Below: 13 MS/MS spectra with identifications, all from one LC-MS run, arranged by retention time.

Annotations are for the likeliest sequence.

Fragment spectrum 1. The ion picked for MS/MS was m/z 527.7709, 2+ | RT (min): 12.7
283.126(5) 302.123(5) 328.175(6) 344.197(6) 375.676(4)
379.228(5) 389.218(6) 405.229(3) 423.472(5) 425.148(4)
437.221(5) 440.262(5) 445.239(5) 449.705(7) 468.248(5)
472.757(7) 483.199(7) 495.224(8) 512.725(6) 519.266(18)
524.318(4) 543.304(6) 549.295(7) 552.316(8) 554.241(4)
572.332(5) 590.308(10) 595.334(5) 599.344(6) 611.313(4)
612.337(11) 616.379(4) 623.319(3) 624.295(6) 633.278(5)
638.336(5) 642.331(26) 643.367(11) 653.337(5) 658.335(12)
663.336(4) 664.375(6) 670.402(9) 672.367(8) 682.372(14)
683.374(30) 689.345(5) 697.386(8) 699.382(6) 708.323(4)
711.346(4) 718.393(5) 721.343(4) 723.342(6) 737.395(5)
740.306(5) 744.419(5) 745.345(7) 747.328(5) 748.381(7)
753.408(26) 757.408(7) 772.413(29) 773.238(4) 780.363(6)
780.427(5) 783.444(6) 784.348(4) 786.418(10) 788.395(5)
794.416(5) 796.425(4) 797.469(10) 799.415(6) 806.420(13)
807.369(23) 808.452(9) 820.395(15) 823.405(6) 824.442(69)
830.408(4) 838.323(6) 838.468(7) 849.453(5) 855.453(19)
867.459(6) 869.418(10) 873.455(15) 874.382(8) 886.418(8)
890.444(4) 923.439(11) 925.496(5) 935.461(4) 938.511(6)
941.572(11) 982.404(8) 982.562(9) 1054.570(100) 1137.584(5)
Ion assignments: 283.126: y2 | 468.248: y9-H2O²⁺ | 519.266: parent-NH3²⁺ | 682.372: y6 | 744.419: a8 | 753.408: y7 | 772.413: b8 | 806.420: y8-H2O | 824.442: y8 | 855.453: b9-H2O | 873.455: b9 | 935.461: y9-H2O
Top hit: TEAAKGTLTY (prob. 99%)
Elemental formula: C46H75N11O17

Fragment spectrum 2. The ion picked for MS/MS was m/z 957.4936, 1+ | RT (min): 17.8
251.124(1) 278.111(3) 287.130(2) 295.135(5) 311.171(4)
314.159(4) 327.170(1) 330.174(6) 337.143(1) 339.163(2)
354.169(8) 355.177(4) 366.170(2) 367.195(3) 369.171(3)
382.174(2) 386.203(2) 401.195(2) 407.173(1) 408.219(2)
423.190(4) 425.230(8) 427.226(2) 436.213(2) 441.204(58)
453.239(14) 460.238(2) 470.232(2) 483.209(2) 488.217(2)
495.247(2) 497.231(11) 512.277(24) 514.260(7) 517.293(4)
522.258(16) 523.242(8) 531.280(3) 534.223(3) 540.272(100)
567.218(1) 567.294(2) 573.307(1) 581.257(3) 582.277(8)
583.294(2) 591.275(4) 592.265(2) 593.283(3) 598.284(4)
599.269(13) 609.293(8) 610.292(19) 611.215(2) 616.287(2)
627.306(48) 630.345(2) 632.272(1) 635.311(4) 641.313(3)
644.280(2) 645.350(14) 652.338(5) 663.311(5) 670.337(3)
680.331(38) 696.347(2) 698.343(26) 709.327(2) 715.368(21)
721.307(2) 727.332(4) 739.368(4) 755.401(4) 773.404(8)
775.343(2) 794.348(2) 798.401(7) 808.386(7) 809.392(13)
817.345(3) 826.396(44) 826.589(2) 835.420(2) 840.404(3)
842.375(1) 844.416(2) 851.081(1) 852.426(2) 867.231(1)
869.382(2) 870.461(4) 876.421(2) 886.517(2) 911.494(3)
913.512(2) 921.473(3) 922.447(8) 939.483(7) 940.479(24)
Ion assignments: 287.130: SAQ internal | 354.169: PQQ internal | 355.177: PQQ internal+i | 386.203: QVSA internal | 401.195: y4-NH3 | 423.190: b4-H2O | 441.204: b4 | 453.239: PQQV internal | 512.277: a5 | 517.293: y5 | 522.258: b5-H2O | 523.242: b5-NH3 | 540.272: b5 | 609.293: b6-H2O | 627.306: b6 | 645.350: y6 | 670.337: a7 | 680.331: b7-H2O | 698.343: b7 | 755.401: y7-H2O | 773.404: y7 | 798.401: a8 | 808.386: b8-H2O | 826.396: b8 | 870.461: y8 | 939.483: parent-H2O
Top hit: SPQQVSAQL (prob. 99%)
Elemental formula: C40H68N12O15

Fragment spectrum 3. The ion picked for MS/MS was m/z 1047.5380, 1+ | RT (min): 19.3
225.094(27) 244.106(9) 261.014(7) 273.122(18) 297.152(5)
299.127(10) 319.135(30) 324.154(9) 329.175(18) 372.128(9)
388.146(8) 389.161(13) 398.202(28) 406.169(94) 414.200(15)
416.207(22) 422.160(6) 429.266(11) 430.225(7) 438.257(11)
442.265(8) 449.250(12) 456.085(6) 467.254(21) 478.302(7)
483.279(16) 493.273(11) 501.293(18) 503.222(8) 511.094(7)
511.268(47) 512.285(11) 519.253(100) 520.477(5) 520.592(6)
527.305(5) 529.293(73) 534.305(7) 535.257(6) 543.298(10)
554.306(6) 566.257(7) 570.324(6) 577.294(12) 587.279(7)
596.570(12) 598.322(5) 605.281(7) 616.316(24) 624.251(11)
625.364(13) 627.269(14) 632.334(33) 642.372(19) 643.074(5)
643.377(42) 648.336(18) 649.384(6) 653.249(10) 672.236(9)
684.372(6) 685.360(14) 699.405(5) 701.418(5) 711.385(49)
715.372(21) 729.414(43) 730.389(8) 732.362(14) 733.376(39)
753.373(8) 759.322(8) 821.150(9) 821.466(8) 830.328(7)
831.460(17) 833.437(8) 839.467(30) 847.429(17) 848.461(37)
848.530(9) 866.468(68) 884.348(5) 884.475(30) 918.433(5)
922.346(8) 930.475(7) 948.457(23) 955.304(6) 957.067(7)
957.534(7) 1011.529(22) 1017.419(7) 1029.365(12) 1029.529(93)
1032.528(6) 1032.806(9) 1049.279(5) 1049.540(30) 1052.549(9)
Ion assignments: 225.094: SH internal | 319.135: y2 | 329.175: NTI internal | 398.202: b4-H2O | 406.169: y3 | 416.207: b4 | 430.225: TNTI internal | 442.265: NTII internal | 501.293: a5 | 511.268: b5-H2O | 512.285: b5-NH3 | 519.253: y4 | 529.293: b5 | 625.364: b6-NH3 | 632.334: y5 | 642.372: b6 | 701.418: a7 | 711.385: b7-H2O | 715.372: y6-H2O | 729.414: b7 | 733.376: y6 | 847.429: y7 | 848.461: b8-H2O | 866.468: b8 | 930.475: y8-H2O | 948.457: y8 | 1029.529: parent-H2O
Top hit: VTNTIISHY (prob. 99%)
Elemental formula: C47H74N12O15

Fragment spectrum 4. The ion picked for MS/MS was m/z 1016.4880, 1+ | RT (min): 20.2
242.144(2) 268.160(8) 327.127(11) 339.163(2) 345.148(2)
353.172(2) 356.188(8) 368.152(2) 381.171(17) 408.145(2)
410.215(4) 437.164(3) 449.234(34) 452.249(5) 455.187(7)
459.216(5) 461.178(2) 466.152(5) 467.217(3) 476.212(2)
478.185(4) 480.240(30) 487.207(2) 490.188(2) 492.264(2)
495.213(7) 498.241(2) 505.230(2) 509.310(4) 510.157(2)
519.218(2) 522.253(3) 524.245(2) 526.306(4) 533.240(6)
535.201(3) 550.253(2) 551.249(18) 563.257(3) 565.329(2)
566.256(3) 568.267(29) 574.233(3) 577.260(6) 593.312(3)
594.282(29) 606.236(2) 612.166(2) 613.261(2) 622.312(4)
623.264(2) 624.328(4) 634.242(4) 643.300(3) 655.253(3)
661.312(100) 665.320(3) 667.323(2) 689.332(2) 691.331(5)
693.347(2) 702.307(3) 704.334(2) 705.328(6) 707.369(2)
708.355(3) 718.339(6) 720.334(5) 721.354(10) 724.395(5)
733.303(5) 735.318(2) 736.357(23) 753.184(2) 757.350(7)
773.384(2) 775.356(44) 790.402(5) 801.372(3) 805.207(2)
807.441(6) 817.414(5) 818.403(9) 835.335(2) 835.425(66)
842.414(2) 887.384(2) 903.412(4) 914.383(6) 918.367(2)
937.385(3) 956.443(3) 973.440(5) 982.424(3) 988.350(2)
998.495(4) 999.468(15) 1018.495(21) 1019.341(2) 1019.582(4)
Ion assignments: 242.144: b2 | 268.160: PAV internal | 327.127: NPD internal | 356.188: b3 | 381.171: PDPA internal | 449.234: y4 | 455.187: QNPD internal | 480.240: PDPAV internal | 550.253: b5-H2O | 568.267: b5 | 643.300: y6-H2O | 661.312: y6 | 665.320: b6 | 708.355: a7 | 718.339: b7-H2O | 736.357: b7 | 757.350: y7-H2O | 775.356: y7 | 817.414: b8-H2O | 818.403: b8-NH3 | 835.425: b8 | 903.412: y8 | 998.495: parent-H2O | 999.468: parent-NH3
Top hit: IQNPDPAVY (prob. 99%)
Elemental formula: C46H69N11O15

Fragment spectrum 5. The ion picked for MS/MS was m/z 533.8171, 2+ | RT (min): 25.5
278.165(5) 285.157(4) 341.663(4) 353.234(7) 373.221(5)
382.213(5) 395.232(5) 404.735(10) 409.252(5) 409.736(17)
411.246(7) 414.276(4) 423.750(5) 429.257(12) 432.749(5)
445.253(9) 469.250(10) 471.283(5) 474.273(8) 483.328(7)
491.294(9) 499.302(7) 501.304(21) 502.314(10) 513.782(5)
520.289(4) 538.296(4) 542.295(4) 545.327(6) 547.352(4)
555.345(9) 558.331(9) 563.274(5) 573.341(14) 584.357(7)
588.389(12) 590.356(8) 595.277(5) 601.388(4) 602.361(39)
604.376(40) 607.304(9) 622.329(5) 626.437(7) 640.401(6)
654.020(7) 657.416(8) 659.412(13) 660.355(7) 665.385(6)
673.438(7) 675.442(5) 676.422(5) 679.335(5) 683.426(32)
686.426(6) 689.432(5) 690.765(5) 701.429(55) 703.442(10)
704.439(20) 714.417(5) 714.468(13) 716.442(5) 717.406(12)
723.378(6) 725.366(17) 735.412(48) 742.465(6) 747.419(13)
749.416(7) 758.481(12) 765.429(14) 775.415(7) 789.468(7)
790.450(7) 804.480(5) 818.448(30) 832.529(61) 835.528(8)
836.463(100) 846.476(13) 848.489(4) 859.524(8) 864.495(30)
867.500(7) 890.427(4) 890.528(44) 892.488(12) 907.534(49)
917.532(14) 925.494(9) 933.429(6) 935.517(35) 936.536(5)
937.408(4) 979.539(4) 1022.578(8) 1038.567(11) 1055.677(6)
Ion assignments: 373.221: KLM internal | 409.736: b7-H2O²⁺ | 445.253: y4-H2O | 474.273: b4-NH3 | 491.294: b4 | 558.331: y5-H2O | 604.376: b5 | 686.426: y6-H2O | 704.439: y6 | 717.406: b6-H2O | 735.412: b6 | 818.448: b7-H2O | 832.529: y7 | 836.463: b7 | 907.534: a8 | 917.532: b8-H2O | 935.517: b8 | 936.536: b8+i
Top hit: AYKKLMTVL (prob. 99%)
Elemental formula: C50H87N11O12S

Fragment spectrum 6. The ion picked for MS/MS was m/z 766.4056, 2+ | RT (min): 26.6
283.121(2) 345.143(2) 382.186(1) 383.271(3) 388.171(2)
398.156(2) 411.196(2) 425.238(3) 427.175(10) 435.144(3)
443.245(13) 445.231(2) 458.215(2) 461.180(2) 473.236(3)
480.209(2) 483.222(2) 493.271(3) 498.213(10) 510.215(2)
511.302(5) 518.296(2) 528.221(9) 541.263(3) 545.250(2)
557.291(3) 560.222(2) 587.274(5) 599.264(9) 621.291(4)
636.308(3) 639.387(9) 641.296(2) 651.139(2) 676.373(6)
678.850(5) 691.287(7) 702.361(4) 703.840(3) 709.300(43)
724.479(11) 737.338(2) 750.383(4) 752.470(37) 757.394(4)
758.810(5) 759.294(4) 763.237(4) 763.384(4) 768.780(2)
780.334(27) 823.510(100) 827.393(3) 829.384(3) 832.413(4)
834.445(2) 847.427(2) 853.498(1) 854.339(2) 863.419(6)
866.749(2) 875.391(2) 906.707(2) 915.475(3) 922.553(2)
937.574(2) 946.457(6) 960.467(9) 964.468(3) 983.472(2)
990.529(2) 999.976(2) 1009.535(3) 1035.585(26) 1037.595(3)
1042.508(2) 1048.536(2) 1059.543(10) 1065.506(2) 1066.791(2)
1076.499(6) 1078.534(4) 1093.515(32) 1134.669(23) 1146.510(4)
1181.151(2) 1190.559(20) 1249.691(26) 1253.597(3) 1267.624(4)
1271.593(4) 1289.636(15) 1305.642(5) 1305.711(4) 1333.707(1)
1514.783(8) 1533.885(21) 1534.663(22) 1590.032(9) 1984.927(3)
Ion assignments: 283.121: y2 | 383.271: b3 | 398.156: y3 | 427.175: PDVD internal | 518.296: b9²⁺ | 528.221: PDVDT internal | 639.387: b5 | 691.287: y6-H2O | 709.300: y6 | 724.479: a6 | 752.470: b6 | 757.394: parent-H2O²⁺ | 780.334: y7 | 823.510: b7 | 875.391: y8-H2O | 1035.585: b9 | 1134.669: b10 | 1249.691: b11 | 1305.642: y11 | 1333.707: b12-NH3
Top hit: LLRQQIAPDVDTY (prob. 99%)
Elemental formula: C68H110N18O22

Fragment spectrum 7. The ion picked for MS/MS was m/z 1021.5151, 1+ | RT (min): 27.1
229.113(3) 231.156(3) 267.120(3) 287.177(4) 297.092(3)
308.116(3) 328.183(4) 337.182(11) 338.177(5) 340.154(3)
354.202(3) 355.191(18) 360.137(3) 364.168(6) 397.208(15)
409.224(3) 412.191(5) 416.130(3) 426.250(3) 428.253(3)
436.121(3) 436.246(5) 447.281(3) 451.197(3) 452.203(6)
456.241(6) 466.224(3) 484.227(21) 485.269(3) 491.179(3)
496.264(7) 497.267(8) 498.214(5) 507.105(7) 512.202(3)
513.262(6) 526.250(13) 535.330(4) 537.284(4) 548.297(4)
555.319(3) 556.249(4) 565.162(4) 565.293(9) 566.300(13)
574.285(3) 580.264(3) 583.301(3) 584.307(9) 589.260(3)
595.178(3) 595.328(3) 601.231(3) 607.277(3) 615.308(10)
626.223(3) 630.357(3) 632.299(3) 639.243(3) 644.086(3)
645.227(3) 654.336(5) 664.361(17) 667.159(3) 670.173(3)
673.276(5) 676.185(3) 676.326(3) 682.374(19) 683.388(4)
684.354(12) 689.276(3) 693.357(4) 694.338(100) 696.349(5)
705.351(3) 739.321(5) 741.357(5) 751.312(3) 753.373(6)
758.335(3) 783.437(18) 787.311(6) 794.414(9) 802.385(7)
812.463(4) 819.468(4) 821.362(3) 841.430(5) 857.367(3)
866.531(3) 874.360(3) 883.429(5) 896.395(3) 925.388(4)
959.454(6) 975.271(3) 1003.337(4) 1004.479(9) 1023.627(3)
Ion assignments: 229.113: b2 | 328.183: b3 | 340.154: y3 | 355.191: VPAS internal | 397.208: EVPA internal | 456.241: PASVT internal | 496.264: b5 | 513.262: PASVTG internal | 526.250: y5 | 555.319: a6 | 565.293: b6-H2O | 583.301: b6 | 664.361: b7-H2O | 676.326: y7-H2O | 682.374: b7 | 683.388: b7+i | 694.338: y7 | 783.437: b8 | 1004.479: parent-NH3
Top hit: VEVPASVTGY (prob. 99%)
Elemental formula: C46H72N10O16

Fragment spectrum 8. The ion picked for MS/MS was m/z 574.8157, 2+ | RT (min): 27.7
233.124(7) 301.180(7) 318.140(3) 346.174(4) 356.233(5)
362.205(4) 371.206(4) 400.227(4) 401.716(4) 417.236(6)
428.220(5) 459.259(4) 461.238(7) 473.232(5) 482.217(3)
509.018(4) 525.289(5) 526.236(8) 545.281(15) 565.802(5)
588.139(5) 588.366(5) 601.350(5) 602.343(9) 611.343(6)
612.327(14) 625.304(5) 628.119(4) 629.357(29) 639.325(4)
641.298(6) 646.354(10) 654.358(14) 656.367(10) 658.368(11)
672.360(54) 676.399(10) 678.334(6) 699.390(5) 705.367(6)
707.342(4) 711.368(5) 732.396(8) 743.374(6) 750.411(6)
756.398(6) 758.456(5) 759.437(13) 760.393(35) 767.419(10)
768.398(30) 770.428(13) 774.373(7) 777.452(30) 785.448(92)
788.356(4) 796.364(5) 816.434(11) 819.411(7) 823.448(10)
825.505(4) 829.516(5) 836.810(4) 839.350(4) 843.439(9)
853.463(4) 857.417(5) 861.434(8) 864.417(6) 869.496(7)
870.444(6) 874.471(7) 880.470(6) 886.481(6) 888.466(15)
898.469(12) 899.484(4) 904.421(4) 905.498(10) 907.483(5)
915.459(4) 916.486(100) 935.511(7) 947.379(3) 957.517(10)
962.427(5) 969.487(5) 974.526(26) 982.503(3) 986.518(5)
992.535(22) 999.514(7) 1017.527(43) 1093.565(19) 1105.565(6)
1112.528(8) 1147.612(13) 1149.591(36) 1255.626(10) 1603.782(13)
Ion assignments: 301.180: TKA internal | 346.174: y3-H2O | 459.259: y4-H2O | 473.232: b5 | 565.802: parent-H2O²⁺ | 654.358: b7-H2O | 672.360: b7 | 676.399: y6 | 759.437: y7-H2O | 767.419: b8-H2O | 777.452: y7 | 785.448: b8 | 888.466: y8-NH3 | 898.469: b9-H2O | 899.484: b9-H2O+i | 905.498: y8 | 916.486: b9 | 974.526: y9-H2O | 992.535: y9 | 999.514: b10-H2O | 1017.527: b10
Top hit: GVSQTKAIMTL (prob. 99%)
Elemental formula: C49H89N13O16S

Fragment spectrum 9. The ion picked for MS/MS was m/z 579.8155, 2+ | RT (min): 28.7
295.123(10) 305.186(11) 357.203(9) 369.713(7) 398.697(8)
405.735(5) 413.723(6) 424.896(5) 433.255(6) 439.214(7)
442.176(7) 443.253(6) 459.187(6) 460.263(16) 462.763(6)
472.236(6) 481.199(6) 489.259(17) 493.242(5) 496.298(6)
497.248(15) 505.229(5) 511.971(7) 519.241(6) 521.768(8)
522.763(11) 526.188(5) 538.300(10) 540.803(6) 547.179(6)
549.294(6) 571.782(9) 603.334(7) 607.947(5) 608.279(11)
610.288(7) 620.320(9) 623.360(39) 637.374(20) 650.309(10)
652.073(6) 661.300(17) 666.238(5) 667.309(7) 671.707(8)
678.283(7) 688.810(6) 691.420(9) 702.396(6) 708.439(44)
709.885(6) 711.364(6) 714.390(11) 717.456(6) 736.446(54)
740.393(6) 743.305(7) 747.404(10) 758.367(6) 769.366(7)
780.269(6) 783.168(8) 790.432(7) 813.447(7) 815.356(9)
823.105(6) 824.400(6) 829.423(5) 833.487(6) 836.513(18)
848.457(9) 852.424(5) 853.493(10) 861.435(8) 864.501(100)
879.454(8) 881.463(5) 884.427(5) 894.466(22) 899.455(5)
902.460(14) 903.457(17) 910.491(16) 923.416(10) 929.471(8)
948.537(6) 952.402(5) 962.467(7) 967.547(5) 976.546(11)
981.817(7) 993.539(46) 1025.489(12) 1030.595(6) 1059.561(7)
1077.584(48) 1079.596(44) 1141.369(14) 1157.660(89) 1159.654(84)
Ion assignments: 295.123: y2 | 519.241: y4-NH3 | 521.768: y9-NH3²⁺ | 623.360: b6 | 637.374: PRGVNL internal | 650.309: y5 | 708.439: a7 | 736.446: b7 | 836.513: a8 | 864.501: b8 | 993.539: b9 | 1059.561: y9
Top hit: VPRGVNLQEF (prob. 99%)
Elemental formula: C52H83N15O15

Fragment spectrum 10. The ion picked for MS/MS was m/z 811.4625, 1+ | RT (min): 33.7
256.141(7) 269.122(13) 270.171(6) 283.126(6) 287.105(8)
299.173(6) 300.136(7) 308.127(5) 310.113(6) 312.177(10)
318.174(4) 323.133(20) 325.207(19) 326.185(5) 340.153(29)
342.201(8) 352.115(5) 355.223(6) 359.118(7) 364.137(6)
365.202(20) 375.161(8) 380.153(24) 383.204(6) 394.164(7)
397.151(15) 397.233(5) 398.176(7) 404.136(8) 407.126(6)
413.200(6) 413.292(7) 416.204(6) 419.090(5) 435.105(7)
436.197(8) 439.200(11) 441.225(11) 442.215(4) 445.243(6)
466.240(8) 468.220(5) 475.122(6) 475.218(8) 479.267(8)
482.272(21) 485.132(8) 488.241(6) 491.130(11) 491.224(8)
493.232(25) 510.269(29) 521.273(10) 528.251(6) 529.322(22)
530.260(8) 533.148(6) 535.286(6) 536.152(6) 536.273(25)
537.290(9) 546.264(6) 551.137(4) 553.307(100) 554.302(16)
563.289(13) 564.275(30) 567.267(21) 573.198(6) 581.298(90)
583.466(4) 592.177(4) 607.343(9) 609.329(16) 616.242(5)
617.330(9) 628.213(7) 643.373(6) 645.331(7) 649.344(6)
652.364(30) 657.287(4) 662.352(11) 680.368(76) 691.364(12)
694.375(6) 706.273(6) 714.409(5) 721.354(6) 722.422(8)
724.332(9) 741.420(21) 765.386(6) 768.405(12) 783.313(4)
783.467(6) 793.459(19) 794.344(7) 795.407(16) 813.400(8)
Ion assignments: 269.122: PNG internal | 299.173: GAGL internal | 323.133: b4-NH3 | 340.153: b4 | 394.164: b5-NH3 | 468.220: b6 | 510.269: PNGAGL internal | 529.322: y6 | 553.307: a7 | 554.302: a7+i | 563.289: b7-H2O | 564.275: b7-NH3 | 581.298: b7 | 643.373: y7 | 652.364: a8 | 662.352: b8-H2O | 680.368: b8 | 793.459: parent-H2O
Top hit: APNGAGLVL (prob. 99%)
Elemental formula: C36H62N10O11

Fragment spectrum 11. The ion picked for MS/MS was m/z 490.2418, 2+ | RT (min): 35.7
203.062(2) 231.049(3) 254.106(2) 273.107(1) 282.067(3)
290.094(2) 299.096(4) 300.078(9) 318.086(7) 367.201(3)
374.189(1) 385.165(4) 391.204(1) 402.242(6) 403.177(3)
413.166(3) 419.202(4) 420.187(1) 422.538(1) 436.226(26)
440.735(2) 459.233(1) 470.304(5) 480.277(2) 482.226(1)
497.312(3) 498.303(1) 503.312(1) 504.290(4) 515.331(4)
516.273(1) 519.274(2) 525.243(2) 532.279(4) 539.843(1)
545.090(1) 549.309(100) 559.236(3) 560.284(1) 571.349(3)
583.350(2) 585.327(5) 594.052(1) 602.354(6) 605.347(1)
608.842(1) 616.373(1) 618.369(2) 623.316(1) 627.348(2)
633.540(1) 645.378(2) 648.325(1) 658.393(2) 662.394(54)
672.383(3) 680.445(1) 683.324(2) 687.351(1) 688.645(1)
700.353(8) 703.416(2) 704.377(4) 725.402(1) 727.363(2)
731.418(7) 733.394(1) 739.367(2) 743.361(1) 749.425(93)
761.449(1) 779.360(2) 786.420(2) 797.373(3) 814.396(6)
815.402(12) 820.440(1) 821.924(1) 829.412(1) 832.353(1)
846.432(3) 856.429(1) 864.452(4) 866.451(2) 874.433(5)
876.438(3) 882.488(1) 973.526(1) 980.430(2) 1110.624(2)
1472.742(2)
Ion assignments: 203.062: a2 | 290.094: a3 | 300.078: b3-H2O | 318.086: b3 | 413.166: b4-H2O | 419.202: y3-NH3 | 436.226: y3 | 470.304: SLLR internal | 497.312: LLRN internal | 532.279: y4-NH3 | 549.309: y4 | 662.394: y5 | 683.324: b6-NH3 | 700.353: b6 | 731.418: y6-H2O | 749.425: y6 | 797.373: b7-NH3 | 814.396: b7 | 846.432: y7-H2O | 864.452: y7
Top hit: DDSLLRNF (prob. 99%)
Elemental formula: C42H66N12O15

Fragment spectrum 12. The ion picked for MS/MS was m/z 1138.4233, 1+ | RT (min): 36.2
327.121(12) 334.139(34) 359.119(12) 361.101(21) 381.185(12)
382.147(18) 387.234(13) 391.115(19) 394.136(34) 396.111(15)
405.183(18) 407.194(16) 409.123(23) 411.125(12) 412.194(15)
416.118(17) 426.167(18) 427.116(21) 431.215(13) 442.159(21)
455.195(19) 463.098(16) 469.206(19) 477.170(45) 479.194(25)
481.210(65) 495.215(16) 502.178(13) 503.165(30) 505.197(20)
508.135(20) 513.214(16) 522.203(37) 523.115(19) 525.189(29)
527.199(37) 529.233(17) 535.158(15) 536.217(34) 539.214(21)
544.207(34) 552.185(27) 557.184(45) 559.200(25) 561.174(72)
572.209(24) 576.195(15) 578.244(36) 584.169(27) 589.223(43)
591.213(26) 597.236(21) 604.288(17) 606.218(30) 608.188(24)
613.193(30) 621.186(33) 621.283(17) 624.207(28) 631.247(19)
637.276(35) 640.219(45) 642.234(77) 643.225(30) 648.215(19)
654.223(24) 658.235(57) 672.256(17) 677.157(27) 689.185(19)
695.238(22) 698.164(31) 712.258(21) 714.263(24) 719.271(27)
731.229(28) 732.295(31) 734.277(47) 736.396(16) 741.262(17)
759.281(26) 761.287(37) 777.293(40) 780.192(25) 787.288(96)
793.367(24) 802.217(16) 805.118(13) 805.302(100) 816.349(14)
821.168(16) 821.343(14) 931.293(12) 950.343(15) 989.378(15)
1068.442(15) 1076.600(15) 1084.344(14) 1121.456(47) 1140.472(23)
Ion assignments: 334.139: y3 | 442.159: b3 | 481.210: y4 | 557.184: b4 | 640.219: b5-H2O | 658.235: b5 | 787.288: b6-H2O | 805.302: b6 | 989.378: b8
Top hit: YYDDTFPSM (prob. 99%)
Elemental formula: C52H67N9O18S

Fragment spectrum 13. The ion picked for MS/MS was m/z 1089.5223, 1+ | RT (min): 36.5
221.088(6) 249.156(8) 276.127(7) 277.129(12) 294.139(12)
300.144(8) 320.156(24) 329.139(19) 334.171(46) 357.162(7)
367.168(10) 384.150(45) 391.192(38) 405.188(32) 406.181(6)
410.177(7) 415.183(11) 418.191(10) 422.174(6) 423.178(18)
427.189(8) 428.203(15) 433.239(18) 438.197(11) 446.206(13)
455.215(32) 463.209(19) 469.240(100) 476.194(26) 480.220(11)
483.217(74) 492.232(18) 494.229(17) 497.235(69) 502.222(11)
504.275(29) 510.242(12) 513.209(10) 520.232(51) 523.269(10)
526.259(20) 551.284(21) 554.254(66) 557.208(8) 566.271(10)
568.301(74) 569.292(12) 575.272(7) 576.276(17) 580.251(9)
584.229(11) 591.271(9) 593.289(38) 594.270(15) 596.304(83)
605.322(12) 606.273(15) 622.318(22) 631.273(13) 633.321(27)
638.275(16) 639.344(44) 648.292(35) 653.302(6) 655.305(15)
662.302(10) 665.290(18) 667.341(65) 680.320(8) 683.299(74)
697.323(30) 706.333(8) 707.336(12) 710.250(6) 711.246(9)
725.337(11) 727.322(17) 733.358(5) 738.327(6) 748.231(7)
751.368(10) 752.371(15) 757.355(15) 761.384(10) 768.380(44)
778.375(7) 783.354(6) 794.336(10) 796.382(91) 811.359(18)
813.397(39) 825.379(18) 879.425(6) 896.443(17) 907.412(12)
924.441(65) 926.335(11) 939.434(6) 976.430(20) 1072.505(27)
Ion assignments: 249.156: a2 | 294.139: y2 | 320.156: GYV internal | 329.139: AEQ internal | 334.171: b3 | 384.150: YGY internal | 391.192: GYVA internal | 423.178: y3 | 463.209: YVAE internal | 469.240: a4 | 483.217: YGYV internal | 494.229: y4 | 497.235: b4 | 568.301: a5 | 575.272: y5-H2O | 593.289: y5 | 596.304: b5 | 639.344: a6 | 667.341: b6 | 738.327: y6-H2O | 768.380: a7 | 778.375: b7-H2O | 796.382: b7 | 896.443: a8 | 907.412: b8-NH3 | 924.441: b8 | 976.430: y8 | 1072.505: parent-NH3
Top hit: IYGYVAEQF (prob. 99%)
Elemental formula: C53H72N10O15

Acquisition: The sample was prepared from Homo sapiens. Sample details: material: pleural effusion cells; clinical group: epithelioid malignant pleural mesothelioma; extract: HLA class I peptides (W6/32 immunoprecipitation). Note that the peptides were measured with no protease digestion. The mass spectrometer was Bruker Daltonics timsTOF series.